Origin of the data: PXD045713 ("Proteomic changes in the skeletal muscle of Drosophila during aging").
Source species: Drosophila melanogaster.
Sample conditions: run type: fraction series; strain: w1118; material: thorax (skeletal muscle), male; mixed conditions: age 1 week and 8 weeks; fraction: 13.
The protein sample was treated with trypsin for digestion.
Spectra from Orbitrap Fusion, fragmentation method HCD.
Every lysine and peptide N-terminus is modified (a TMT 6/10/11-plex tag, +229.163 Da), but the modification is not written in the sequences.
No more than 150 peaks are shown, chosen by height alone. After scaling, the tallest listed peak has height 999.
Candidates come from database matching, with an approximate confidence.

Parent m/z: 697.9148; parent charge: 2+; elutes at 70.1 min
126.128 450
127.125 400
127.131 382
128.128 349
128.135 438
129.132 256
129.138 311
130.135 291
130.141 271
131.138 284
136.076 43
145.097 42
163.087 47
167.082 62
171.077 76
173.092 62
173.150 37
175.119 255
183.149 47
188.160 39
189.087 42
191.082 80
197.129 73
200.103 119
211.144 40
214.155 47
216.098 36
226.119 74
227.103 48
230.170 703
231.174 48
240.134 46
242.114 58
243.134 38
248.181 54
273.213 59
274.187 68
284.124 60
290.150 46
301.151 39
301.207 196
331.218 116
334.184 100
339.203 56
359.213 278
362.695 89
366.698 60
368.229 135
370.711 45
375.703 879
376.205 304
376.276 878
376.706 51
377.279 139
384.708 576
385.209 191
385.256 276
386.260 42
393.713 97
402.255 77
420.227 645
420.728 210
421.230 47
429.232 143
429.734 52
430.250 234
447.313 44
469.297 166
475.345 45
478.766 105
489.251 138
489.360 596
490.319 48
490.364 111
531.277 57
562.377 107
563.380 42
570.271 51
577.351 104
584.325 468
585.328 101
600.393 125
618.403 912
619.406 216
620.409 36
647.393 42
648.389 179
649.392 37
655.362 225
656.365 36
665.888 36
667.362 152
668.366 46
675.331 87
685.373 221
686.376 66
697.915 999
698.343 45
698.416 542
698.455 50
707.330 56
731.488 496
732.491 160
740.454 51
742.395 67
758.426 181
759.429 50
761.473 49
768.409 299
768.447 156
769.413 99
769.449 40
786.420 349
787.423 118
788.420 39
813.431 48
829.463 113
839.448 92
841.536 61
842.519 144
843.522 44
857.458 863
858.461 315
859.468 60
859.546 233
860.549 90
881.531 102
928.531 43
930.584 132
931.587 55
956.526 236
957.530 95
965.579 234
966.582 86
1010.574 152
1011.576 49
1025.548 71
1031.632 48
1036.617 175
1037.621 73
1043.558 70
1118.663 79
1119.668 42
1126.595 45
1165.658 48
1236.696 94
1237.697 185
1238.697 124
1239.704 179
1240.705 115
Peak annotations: 697.915: precursor 2+, 230.170: cleaved tag, 698.416: precursor 2+ isotope, 126.128: reporter ion, 128.135: reporter ion, 127.125: reporter ion, 127.131: reporter ion, 128.128: reporter ion, 129.138: reporter ion, 130.135: reporter ion, 131.138: reporter ion, 359.213: b1, 385.256: y3, 130.141: reporter ion, 129.132: reporter ion, 175.119: y1, 430.250: b2, 965.579: y8, 655.362: b4, 1036.617: y9, 768.447: b5, 1010.574: b7, 368.229: y3-NH3, 331.218: a1, 881.531: b6, 966.582: y8 isotope, 402.255: a2, 1037.621: y9 isotope, 740.454: a5, 1011.576: b7 isotope, 231.174: cleaved tag isotope, 386.260: y3 isotope, 769.449: b5 isotope, 656.365: b4 isotope
Candidate sequences: {"EAPQILEPLR": "99%"}
PTMs: only the fixed ones; Molecular formula: C60[13C]4H108N15[15N]O18; Calculated monoisotopic mass: 1393.8132 Da; Mass error: +1.3 ppm; Matched intensity: 34%; Backbone bonds with an ion: 7 of 9; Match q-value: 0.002; Species: Drosophila melanogaster; Measured neutral mass: 1393.815 Da; Residues whose order the peaks leave open: P3-Q4, P8-L9
Likely co-fragmented peptide: GSDWLGDQDAIHYMTR, 3+, precursor 698.67. Ions: 489.251: b3, 570.271: y4, 675.331: b4, 707.330: y5, 788.420: b5